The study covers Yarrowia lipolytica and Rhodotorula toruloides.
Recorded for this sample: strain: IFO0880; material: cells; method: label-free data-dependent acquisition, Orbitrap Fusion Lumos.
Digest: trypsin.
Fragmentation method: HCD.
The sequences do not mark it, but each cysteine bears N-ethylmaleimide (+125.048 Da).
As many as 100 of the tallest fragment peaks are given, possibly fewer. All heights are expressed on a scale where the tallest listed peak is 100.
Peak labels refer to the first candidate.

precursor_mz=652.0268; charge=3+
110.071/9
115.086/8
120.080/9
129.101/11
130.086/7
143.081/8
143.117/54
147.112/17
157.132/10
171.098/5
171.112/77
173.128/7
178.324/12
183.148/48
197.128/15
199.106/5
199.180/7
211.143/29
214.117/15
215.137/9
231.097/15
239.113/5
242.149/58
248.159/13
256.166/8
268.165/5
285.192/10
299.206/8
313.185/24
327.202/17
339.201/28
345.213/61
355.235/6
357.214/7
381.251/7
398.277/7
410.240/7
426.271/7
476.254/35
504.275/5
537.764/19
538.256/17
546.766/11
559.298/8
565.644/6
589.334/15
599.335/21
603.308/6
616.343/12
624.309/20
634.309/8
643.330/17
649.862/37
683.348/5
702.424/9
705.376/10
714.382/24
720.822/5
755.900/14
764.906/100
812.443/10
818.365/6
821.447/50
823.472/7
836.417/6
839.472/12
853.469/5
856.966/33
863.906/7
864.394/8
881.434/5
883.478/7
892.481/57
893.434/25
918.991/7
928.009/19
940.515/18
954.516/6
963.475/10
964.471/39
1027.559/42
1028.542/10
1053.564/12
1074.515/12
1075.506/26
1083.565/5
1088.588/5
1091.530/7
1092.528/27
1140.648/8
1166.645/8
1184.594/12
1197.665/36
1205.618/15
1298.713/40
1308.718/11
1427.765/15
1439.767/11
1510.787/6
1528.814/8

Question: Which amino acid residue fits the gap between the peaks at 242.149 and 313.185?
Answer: The residue matching the gap of 71.036 is alanine (A), residue mass 71.037.

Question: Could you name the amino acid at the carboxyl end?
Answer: Lysine, i.e. K.

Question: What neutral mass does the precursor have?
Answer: Computed: 1953.059 Da. Method: (m/z − 1.00728) × 3.

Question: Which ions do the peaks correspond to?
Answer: 147.112 is y1 +K | 248.159 is y2 +T | 345.213 is y3 +P | 476.254 is y4 +M | 589.334 is y5 +I | 702.424 is y6 +L | 839.472 is y7 +H | 940.515 is y8 +T | 1027.559 is y9 +S | 1140.648 is y10 +L | 1197.665 is y11 +G | 599.335 is y11++ | 1298.713 is y12 +T | 649.862 is y12++ | 1427.765 is y13 +E | 714.382 is y13++ | 1528.814 is y14 +T | 764.906 is y14++ | 821.447 is y15++ +L | 856.966 is y16++ +A | 892.481 is y17++ +A | 928.009 is y18++ +A | 171.112 is b2 +VA | 242.149 is b3 +A | 313.185 is b4 +A | 426.271 is b5 +L | 129.101 is y1-H2O | 130.086 is y1-NH3 | 327.202 is y3-H2O | 705.376 is y13-H2O++ | 1510.787 is y14-H2O | 755.900 is y14-H2O++ | 812.443 is y15-H2O++ | 883.478 is y17-H2O++ | 918.991 is y18-H2O++ | 143.117 is a2 | 285.192 is a4 | 398.277 is a5 | 115.086 is AA-CO internal | 143.081 is AA internal | 197.128 is LT-H2O internal | 199.106 is PT internal | 214.117 is AAA internal | 215.137 is LT internal | 231.097 is TE internal | 239.113 is TH internal | 256.166 is AAL internal | 357.214 is AALT internal | 110.071 is immonium H

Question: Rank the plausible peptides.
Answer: {"VAAALTETGLSTHLIMPTK": 0.99}